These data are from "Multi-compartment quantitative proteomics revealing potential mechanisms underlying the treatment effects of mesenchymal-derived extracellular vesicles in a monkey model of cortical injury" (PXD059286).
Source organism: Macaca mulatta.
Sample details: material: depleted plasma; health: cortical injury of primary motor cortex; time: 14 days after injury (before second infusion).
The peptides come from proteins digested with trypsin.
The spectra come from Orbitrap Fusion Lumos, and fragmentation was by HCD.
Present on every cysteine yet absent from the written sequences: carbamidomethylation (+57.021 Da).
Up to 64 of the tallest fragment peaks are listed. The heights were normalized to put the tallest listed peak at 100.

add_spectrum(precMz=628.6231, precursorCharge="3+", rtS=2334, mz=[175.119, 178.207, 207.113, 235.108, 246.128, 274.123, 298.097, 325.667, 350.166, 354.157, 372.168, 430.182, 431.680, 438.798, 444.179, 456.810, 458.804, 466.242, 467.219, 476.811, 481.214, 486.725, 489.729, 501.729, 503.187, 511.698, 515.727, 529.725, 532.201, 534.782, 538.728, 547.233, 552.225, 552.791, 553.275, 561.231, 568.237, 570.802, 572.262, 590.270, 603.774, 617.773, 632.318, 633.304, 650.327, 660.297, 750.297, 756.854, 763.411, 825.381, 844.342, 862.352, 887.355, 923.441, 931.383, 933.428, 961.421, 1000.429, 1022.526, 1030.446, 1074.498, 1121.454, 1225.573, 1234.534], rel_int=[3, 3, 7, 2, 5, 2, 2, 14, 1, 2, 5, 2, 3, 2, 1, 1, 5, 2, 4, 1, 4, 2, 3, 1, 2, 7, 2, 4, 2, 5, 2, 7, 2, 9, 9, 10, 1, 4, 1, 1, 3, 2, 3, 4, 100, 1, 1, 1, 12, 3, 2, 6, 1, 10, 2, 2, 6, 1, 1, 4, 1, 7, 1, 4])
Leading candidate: SFHCKSDVCIPSQYR - very high, 99%
Chemical formula: C80H122N24O25S2
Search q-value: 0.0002
Residues whose order the peaks leave open: S1-F2, S6-D7, Q13-Y14
Interpreted peaks: 175.119: y1, 466.242: y3, 553.275: y4, 650.327: y5, 325.667: y5++, 763.411: y6, 923.441: y7, 756.854: y12++, 825.381: y13++, 235.108: b2, 372.168: b3, 532.201: b4, 660.297: b5, 862.352: b7, 431.680: b7++, 961.421: b8, 481.214: b8++, 1121.454: b9, 561.231: b9++, 1234.534: b10, 617.773: b10++, 632.318: y5-H2O, 633.304: y5-NH3, 354.157: b3-H2O, 844.342: b7-H2O, 552.225: b9-H2O++, 207.113: a2, 933.428: a8, 246.128: internal-CI-CO, 274.123: internal-CI, 298.097: internal-HC